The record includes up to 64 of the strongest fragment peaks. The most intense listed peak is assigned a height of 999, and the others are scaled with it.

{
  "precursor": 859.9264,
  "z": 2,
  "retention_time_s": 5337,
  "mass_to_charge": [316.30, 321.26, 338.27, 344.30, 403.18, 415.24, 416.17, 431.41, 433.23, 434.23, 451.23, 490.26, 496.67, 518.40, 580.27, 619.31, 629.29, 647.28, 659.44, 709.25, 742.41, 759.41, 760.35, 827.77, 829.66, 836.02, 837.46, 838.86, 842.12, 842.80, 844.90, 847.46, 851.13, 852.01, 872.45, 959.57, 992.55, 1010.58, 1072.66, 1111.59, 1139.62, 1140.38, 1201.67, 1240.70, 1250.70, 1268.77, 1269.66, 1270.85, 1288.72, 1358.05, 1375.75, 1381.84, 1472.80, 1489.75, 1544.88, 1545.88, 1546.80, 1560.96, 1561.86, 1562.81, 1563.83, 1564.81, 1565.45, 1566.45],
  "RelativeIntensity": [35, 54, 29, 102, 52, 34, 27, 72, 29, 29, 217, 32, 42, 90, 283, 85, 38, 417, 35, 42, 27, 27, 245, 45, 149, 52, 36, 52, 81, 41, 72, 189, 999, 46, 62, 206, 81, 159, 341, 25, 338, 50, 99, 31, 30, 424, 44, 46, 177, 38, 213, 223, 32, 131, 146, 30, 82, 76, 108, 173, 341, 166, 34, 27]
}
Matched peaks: 338.27 is y2 +YR, 451.23 is y3 +L, 580.27 is y4 +E, 872.45 is y6 +YE, 959.57 is y7 +S, 1072.66 is y8 +L, 1201.67 is y9 +E, 1288.72 is y10 +S, 1375.75 is y11 +S, 344.30 is b1 +[+229.1629]-N, 431.41 is b2 +S, 518.40 is b3 +S, 647.28 is b4 +E, 760.35 is b5 +L, 847.46 is b6 +S, 1010.58 is b7 +Y, 1139.62 is b8 +E, 1268.77 is b9 +E, 1381.84 is b10 +L, 1544.88 is b11 +Y, 321.26 is y2-NH3, 629.29 is b4-H2O, 742.41 is b5-H2O, 829.66 is b6-H2O, 992.55 is b7-H2O, 1250.70 is b9-H2O, 316.30 is a1, 490.26 is a3, 619.31 is a4, 1111.59 is a8, 1240.70 is a9, 851.13 is precursor-H2O²⁺, 1269.66 is b9+i, 1545.88 is b11+i
Top candidate: [+229.1629]-NSSELSYEELYR
Assignment confidence: high
Molecular formula: C72[13C]4H116N17[15N]O27; Mass error: +1.2 ppm; Share of listed intensity explained: 74%; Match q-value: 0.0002; Protein: Eukaryotic translation initiation factor 3 subunit E (PAPYR_4895, A0ABQ8UM88); Residues: 541-552; Taxon: Paratrimastix pyriformis; Order taken from the database: none

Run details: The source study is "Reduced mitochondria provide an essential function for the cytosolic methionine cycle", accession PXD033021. The biological material was derived from Paratrimastix pyriformis. Experimental condition: material: cells; tmt channels: differential centrifugation subcellular fractions (LOPIT). Digestion of the proteins employed trypsin. Setup: Orbitrap Fusion, CID. Fragment tolerance: 0.5 m/z.